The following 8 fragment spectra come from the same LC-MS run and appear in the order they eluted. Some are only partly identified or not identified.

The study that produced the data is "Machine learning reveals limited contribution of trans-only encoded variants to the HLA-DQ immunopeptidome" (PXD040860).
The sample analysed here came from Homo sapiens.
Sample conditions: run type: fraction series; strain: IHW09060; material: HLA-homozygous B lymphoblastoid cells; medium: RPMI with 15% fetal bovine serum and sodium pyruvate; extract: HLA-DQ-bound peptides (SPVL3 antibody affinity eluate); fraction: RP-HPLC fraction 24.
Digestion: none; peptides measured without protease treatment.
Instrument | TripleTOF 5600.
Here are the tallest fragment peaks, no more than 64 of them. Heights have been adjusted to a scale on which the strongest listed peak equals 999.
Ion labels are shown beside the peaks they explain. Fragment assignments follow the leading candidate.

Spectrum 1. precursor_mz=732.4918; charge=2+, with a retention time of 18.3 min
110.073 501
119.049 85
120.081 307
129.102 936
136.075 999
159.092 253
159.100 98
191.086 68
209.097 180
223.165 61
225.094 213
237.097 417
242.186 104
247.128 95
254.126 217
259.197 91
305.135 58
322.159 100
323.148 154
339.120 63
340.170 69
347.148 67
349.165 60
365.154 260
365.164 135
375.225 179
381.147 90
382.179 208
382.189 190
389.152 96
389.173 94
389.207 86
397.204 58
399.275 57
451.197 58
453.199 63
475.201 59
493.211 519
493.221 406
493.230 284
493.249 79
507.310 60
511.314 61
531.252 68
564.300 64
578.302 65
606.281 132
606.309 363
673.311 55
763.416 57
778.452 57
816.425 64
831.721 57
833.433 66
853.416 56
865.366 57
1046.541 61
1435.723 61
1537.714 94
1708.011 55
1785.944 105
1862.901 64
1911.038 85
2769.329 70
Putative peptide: none found
Neutral mass: 1462.969 Da

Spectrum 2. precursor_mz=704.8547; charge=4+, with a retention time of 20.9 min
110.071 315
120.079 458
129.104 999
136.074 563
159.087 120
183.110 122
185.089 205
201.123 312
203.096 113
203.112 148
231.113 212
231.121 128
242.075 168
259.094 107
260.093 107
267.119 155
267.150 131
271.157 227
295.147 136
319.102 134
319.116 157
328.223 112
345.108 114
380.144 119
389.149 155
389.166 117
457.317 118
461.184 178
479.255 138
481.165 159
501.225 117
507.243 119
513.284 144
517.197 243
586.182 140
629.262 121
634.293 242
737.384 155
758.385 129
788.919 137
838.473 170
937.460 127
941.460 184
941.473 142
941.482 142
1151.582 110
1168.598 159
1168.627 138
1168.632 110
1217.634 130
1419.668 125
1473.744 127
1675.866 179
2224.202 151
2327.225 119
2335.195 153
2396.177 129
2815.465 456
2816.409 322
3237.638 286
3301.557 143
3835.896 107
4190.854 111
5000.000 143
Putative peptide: none found
Neutral mass: 2815.390 Da

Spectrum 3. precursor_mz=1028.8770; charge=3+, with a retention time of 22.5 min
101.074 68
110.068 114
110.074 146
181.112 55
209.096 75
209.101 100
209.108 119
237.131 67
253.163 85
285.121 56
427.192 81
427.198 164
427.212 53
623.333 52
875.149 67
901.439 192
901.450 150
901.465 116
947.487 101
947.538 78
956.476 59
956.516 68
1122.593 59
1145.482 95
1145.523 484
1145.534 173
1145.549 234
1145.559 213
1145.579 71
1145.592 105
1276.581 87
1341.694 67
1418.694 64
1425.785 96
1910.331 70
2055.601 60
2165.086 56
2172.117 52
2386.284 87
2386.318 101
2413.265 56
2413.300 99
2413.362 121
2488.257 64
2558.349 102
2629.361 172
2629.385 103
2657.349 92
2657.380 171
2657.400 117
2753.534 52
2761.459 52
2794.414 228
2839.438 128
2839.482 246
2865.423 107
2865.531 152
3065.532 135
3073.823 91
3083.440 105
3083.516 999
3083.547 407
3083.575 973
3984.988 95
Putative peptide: unassigned
Neutral mass: 3083.609 Da

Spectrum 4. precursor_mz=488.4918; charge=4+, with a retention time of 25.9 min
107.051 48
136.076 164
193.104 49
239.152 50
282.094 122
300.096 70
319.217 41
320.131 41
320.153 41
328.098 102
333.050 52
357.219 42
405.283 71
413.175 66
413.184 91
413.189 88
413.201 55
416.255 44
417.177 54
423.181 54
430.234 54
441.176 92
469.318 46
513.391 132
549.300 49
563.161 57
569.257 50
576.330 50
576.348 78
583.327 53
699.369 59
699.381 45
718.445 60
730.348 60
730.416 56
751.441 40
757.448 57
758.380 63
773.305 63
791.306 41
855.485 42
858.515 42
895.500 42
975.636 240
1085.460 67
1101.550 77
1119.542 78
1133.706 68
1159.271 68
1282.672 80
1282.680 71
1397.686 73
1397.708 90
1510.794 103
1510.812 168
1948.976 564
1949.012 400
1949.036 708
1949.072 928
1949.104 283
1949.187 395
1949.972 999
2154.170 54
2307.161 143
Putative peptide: no confident match
Neutral mass: 1949.938 Da

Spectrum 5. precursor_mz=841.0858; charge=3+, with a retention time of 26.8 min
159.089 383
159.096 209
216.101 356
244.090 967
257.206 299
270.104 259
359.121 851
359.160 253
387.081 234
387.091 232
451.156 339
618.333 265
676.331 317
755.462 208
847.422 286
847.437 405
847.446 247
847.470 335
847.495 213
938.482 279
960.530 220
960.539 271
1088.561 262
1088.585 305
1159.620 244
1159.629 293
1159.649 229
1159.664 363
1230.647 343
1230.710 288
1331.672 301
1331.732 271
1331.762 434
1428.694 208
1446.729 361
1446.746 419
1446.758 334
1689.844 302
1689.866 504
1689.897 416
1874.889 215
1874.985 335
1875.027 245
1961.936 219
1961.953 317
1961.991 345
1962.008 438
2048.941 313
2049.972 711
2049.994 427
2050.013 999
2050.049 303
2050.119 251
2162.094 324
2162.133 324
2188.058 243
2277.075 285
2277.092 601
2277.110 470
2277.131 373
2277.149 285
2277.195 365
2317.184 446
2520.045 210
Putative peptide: none found
Neutral mass: 2520.236 Da

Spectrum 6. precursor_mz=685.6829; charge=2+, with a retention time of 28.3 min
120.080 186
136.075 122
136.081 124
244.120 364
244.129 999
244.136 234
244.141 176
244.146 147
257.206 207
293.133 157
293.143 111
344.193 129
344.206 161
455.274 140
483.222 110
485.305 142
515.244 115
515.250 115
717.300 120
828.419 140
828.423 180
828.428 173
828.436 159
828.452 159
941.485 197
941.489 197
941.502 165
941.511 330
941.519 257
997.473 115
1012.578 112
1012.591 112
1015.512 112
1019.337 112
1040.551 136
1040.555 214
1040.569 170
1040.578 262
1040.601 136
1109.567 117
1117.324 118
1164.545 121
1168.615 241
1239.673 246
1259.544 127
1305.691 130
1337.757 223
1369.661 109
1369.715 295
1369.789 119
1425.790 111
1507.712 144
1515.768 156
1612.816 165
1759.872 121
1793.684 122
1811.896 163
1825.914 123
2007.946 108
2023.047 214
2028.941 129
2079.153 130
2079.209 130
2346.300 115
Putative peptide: unassigned
Neutral mass: 1369.351 Da

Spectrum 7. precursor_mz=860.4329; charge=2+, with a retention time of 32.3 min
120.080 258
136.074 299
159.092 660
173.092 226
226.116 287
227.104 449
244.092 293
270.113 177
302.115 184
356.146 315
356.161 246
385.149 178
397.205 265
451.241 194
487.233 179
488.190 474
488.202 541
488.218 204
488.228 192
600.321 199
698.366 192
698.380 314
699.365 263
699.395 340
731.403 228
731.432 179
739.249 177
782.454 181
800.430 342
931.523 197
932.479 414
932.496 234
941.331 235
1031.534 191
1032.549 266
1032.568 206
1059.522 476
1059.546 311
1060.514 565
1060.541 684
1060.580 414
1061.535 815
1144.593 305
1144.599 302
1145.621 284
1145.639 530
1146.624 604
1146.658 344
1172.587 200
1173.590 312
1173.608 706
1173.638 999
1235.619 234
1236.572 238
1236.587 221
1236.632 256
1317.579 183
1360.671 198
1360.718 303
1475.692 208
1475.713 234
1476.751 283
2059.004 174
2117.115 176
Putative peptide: no peptide assigned
Neutral mass: 1718.851 Da

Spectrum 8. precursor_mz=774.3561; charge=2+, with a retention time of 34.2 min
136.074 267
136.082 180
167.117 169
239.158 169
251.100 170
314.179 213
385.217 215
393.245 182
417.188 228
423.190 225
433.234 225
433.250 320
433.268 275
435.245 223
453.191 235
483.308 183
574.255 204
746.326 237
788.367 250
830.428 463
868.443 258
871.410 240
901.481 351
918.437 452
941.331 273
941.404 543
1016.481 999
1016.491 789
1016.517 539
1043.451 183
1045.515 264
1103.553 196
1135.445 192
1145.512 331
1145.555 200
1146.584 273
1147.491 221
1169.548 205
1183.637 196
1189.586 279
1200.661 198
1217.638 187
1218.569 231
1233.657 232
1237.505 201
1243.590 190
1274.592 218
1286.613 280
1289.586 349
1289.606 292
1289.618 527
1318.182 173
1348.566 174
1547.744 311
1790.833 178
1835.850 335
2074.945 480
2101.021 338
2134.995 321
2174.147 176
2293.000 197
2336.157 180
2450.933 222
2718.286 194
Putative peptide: unknown
Neutral mass: 1546.698 Da